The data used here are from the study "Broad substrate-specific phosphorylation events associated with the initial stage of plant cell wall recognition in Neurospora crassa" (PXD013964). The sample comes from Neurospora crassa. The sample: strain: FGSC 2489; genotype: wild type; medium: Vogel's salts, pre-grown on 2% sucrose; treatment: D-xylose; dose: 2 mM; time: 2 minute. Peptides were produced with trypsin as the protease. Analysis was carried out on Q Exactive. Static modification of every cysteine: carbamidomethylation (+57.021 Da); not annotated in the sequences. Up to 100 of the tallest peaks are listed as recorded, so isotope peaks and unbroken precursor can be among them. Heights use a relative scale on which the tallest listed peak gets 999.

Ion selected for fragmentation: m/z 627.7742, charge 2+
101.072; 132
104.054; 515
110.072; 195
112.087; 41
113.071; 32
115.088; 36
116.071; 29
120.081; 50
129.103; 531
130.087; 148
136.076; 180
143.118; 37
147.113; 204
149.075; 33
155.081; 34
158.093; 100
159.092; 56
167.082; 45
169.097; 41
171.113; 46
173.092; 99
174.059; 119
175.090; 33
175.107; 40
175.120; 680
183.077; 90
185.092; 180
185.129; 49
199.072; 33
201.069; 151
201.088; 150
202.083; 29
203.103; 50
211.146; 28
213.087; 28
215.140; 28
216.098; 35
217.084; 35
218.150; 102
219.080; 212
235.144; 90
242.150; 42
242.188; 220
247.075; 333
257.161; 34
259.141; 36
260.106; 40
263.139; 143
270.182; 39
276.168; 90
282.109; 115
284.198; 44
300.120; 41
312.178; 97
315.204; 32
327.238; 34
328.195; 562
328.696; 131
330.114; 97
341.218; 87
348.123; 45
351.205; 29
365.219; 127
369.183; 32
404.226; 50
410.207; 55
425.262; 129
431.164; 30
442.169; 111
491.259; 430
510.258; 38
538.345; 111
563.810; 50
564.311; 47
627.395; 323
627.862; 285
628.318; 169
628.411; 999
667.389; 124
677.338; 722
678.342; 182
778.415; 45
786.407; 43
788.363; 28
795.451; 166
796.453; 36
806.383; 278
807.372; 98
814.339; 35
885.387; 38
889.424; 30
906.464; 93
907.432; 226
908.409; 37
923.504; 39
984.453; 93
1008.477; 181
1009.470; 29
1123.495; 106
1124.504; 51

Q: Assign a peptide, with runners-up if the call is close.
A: {"MDTTQ(deam)WSQTR": "secure"}

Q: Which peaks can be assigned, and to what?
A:
ion	m/z
imm(Q)	101.072
imm(M)	104.054
imm(R-NH3)	112.087
y1-NH3	158.093
imm(W)	159.092
TT-CO internal	175.107
y1	175.120
TT-H2O internal	185.092
DT-H2O internal	199.072
TT internal	203.103
SQ internal	216.098
DT internal	217.084
a2	219.080
b2	247.075
y2-NH3	259.141
y2	276.168
b3-H2O	330.114
b3	348.123
y3	404.226
b4-H2O	431.164
y4	491.259
y5	677.338
y5 isotope	678.342
y6-H2O	788.363
y6	806.383
y7-H2O	889.424
y7	907.432
y8	1008.477
y9	1123.495
y9 isotope	1124.504

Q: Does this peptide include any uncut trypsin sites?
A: The peptide contains none.